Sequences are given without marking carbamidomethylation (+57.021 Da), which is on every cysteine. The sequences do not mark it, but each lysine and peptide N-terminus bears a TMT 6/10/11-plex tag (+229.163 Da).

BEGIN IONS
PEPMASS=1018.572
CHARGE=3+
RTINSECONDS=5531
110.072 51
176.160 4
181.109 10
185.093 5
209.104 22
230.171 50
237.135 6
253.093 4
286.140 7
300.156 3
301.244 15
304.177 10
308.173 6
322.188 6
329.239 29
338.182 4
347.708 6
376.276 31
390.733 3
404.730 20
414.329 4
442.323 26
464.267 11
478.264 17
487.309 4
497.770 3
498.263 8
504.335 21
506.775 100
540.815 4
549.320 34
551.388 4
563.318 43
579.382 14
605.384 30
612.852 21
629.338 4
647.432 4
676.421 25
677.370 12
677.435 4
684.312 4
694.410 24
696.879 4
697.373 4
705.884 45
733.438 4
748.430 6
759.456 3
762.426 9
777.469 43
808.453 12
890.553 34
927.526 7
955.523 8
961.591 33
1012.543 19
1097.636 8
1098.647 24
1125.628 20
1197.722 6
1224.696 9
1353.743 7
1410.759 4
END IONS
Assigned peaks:
m/z 506.78: b7^2
m/z 110.07: imm(H)
m/z 230.17: whole tag
m/z 705.88: b11^2
m/z 563.32: b8^2
m/z 777.47: y5
m/z 890.55: y6
m/z 961.59: y7
m/z 376.28: y1
m/z 605.38: y3
m/z 329.24: b1
m/z 442.32: b2
m/z 676.42: y4
m/z 694.41: b4
m/z 1098.65: y8
m/z 209.10: int. HA
m/z 612.85: b9^2
m/z 504.34: y2
m/z 1125.63: b8
m/z 404.73: b5^2
m/z 1012.54: b7
m/z 478.26: b6^2
m/z 301.24: a1
m/z 579.38: b3
m/z 677.37: b10^2
m/z 808.45: b5
m/z 181.11: int. HA-CO
m/z 1224.70: b9
m/z 762.43: b12^2
m/z 955.52: b6
m/z 1097.64: a8
m/z 498.26: b7-NH3^2
m/z 286.14: int. VEG
m/z 1353.74: b10
m/z 927.53: a6
m/z 322.19: int. HAI
m/z 237.14: int. VH
m/z 1197.72: y9
m/z 347.71: b4^2
m/z 308.17: int. VHA
m/z 487.31: y2-NH3
m/z 697.37: b11-NH3^2
m/z 338.18: int. TVH
m/z 253.09: int. HD
m/z 414.33: a2
m/z 551.39: a3
m/z 696.88: b11-H2O^2
m/z 1410.76: b11
m/z 497.77: b7-H2O^2
m/z 759.46: y5-H2O
m/z 300.16: int. EGL
Putative peptide: VIHDNFGIVEGLMTTVHAITATQK
Confidence: 99%
Other candidates: none
Calculated mass: 3052.6785 Da
Backbone bonds with an ion: 21 of 23
Order taken from the database: M13-T15

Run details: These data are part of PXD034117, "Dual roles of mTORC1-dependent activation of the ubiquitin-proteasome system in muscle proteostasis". The sample is from Mus musculus. Sample details: material: skeletal muscle. Protease used: trypsin. Data acquired on Q Exactive HF.